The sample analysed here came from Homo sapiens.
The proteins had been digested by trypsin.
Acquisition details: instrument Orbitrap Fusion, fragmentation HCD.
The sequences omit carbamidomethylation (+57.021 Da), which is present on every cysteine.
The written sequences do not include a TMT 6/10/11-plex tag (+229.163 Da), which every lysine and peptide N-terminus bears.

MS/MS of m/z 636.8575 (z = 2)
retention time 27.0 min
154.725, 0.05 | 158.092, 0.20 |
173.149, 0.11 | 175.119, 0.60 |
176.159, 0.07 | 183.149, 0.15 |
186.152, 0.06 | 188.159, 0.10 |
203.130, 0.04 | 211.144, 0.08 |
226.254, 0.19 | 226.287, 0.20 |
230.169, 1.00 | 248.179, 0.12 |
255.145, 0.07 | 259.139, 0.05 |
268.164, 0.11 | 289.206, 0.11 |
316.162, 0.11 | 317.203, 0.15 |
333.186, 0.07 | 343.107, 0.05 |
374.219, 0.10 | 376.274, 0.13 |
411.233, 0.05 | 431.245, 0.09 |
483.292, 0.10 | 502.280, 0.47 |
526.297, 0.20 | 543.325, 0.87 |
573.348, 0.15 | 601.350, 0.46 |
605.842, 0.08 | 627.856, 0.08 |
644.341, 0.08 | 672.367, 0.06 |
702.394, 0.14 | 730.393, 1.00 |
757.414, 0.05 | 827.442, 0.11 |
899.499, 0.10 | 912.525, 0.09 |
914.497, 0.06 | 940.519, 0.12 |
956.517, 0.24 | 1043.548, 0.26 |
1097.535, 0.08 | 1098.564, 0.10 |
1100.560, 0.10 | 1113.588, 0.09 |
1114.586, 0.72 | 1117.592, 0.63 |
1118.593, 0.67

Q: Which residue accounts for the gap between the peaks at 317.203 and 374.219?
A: The peaks are 57.016 apart, matching glycine (G) with residue mass 57.021.

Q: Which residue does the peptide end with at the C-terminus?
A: R = arginine.

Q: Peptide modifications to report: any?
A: No, none to report.

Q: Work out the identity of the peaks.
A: 175.119 y1 +R; 333.186 y3 +GT; 543.325 y5 +PL; 672.367 y6 +E; 899.499 y9 +GAV; 956.517 y10 +G; 317.203 b1 +S; 374.219 b2 +G; 431.245 b3 +G; 502.280 b4 +A; 601.350 b5 +V; 730.393 b6 +E; 827.442 b7 +P; 158.092 y1-NH3; 259.139 y2-NH3; 316.162 y3-NH3; 526.297 y5-NH3; 289.206 a1; 702.394 a6; 627.856 parent-H2O++; 183.149 int. PL-CO; 211.144 int. PL; 268.164 int. PLG; 230.169 intact tag

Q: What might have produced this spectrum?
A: SGGAVEPLGTR
P(correct): 0.99

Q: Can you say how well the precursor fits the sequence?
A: m/z calculated: 636.8591. Resulting error: -2.5 ppm.

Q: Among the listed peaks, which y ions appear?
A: y1, y3, y5, y6, y9 and y10.

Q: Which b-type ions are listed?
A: b1, b2, b3, b4, b5, b6 and b7.